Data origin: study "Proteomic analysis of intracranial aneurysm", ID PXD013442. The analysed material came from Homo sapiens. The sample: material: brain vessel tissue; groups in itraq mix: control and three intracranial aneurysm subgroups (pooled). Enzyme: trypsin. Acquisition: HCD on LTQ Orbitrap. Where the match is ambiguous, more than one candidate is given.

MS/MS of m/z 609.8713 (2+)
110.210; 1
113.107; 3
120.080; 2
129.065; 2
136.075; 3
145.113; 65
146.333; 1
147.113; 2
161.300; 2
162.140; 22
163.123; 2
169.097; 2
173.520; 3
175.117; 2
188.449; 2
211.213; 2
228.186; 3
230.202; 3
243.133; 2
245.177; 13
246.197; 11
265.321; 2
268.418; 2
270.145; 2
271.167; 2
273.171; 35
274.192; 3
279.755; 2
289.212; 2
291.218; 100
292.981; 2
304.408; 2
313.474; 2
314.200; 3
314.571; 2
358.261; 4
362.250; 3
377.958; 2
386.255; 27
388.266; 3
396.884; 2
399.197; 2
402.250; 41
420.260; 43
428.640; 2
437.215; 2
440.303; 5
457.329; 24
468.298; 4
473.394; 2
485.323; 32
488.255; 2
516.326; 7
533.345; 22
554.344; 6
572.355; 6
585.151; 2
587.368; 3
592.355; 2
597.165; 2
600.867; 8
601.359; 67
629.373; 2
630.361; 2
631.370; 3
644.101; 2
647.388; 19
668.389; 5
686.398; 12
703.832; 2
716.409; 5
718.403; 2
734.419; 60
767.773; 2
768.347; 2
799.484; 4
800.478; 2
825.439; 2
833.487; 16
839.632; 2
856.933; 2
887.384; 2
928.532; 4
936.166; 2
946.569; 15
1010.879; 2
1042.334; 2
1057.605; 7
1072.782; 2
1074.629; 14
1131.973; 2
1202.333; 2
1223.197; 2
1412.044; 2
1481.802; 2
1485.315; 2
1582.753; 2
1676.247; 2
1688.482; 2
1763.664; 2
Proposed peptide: (itraq4)-QLVSNLEK(itraq4) (0.99)
Formula: C48[13C]6H95N13[15N]2O16 | Calculated mass: 1217.7223 Da | Share of listed intensity explained: 68% | Bond coverage: 7 of 7 | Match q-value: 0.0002 | Organism: Homo sapiens | Precursor neutral mass: 1217.728 Da | Stretches of unproven order: none
Identified fragments:
a_1 245.177
b_1 273.171
y_1-NH3 274.192
y_1 291.218
a_2 358.261
b_2 386.255
y_2-H2O 402.250
y_2 420.260
a_3 457.329
b_3-NH3 468.298
b_3 485.323
y_3-NH3 516.326
y_3 533.345
b_4-H2O 554.344
b_4 572.355
precursor-H2O^2 600.867
precursor-NH3^2 601.359
y_4-H2O 629.373
y_4-NH3 630.361
y_4 647.388
b_5-H2O 668.389
b_5 686.398
y_5-H2O 716.409
y_5 734.419
b_6 799.484
y_6 833.487
b_7 928.532
y_7 946.569